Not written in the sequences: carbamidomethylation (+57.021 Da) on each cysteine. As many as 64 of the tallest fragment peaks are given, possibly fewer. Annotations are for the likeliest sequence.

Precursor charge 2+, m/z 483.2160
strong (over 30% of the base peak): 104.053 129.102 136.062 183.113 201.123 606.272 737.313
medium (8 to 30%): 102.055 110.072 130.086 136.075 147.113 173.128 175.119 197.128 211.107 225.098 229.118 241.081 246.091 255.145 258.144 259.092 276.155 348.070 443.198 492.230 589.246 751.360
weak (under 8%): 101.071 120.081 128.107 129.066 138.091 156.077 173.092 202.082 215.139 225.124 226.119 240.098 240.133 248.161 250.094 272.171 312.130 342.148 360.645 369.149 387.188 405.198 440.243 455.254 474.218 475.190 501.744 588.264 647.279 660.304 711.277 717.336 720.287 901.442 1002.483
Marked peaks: y1 at 147.11, y2 at 276.16, y3 at 405.20, y4 at 492.23, y5 at 606.27, y6 at 737.31, b2 at 229.12, y1-H2O at 129.10, y1-NH3 at 130.09, y2-H2O at 258.14, y3-H2O at 387.19, y4-H2O at 474.22, y5-H2O at 588.26, y5-NH3 at 589.25, y6-NH3 at 720.29, y6-NH3++ at 360.65, b2-H2O at 211.11, b3-H2O at 342.15, a1 at 102.06, a2 at 201.12, internal NS at 202.08, internal EE-H2O at 241.08, internal MN at 246.09, internal EE at 259.09, M immonium at 104.05
Best candidate: EVMNSEEK - almost certain
Modified residues: none
Precursor mass error: +0.3 ppm
Share of listed intensity explained: 55%
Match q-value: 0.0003
Source protein: Mitogen-activated protein kinase 10 (MAPK10, P53779)
Location: 397-404
Observed mass: 964.417 Da

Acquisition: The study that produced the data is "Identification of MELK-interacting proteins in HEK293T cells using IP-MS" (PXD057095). Organism: Homo sapiens. Sample details: strain: HEK293T; material: cell lysate; extract: anti-FLAG immunoprecipitate, 3×FLAG peptide eluate; time: 48 h after transfection. Proteolytic enzyme: trypsin. The fragmentation method was HCD, and the measurements were made on Q Exactive HF.